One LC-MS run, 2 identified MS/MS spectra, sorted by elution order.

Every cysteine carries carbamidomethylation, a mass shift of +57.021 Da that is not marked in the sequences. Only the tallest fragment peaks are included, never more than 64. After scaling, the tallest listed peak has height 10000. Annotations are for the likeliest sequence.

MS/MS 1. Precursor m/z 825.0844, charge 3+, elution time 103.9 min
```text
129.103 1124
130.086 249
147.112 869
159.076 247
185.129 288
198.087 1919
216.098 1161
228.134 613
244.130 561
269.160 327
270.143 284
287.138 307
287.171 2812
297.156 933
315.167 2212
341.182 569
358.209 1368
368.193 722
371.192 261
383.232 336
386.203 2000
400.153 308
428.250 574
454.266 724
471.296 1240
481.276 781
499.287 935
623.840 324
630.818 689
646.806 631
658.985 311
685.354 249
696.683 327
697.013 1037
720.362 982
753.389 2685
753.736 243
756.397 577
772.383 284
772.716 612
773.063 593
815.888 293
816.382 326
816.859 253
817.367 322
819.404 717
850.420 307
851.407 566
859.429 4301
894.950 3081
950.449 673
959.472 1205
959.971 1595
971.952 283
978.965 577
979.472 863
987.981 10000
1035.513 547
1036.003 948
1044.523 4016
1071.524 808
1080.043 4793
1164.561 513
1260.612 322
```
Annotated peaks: {"y1": 147.112, "y13(2+)": 753.389, "y15(2+)": 859.429, "y16(2+)": 894.950, "y17(2+)": 959.472, "y18(2+)": 987.981, "y19(2+)": 1044.523, "y20(2+)": 1080.043, "b2": 159.076, "b3": 216.098, "b4": 315.167, "b5": 386.203, "b6": 499.287, "b8": 685.354, "b9": 756.397, "y1-18": 129.103, "y1-17": 130.086, "y15-18(2+)": 850.420, "y18-17(2+)": 979.472, "y19-18(2+)": 1035.513, "y19-17(2+)": 1036.003, "y20-17(2+)": 1071.524, "b3-18": 198.087, "b4-18": 297.156, "b5-18": 368.193, "b6-18": 481.276, "a4": 287.171, "a5": 358.209, "a6": 471.296, "precursor-17(3+)": 819.404, "internal-AL": 185.129, "internal-GVA": 228.134, "internal-SGV": 244.130, "internal-SAQ": 287.138, "internal-ALGE": 371.192, "y17(2+) 13C": 959.971}
Potential peptides: {"ASGVALGEAPDHSYESLRVTSAQK": 0.90}
Precursor error: +2.8 ppm | Precursor neutral mass: 2472.231 Da

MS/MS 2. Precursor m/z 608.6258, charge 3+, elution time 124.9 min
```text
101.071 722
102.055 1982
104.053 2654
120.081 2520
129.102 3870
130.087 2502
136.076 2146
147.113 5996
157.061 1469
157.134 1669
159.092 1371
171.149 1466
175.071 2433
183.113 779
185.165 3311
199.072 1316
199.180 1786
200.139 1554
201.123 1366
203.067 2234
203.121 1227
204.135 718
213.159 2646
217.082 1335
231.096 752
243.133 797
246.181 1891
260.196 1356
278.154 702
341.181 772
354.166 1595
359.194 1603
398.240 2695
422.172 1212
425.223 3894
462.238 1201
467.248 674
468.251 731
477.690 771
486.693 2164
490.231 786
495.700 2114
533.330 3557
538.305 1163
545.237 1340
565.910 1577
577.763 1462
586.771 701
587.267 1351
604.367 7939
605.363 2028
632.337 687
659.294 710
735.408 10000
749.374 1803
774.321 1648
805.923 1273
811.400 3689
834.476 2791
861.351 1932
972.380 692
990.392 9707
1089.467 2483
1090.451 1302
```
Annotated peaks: {"y1": 147.113, "y2": 246.181, "y5": 533.330, "y6": 604.367, "y7": 735.408, "y8": 834.476, "y15(2+)": 811.400, "b2": 203.067, "b6": 659.294, "b7": 774.321, "b8": 861.351, "b9": 990.392, "b9(2+)": 495.700, "b10": 1089.467, "b10(2+)": 545.237, "y1-18": 129.102, "y1-17": 130.087, "b8-18(2+)": 422.172, "b9-18": 972.380, "b9-18(2+)": 486.693, "a2": 175.071, "internal-TV-18": 183.113, "internal-SE-18": 199.072, "internal-TV": 201.123, "internal-SE": 217.082, "internal-ASTV": 359.194, "immonium E": 102.055, "immonium M": 104.053, "immonium W": 159.092}
Potential peptides: {"N(deam)SGGRWDSEVMASTVVK": 0.99}
Precursor error: +2.0 ppm | Precursor neutral mass: 1822.856 Da

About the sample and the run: The sample material stems from Homo sapiens. Sample details: material: colorectal tissue, microdissected cells (FFPE); clinical group: adenoma. How were the ions fragmented? By HCD.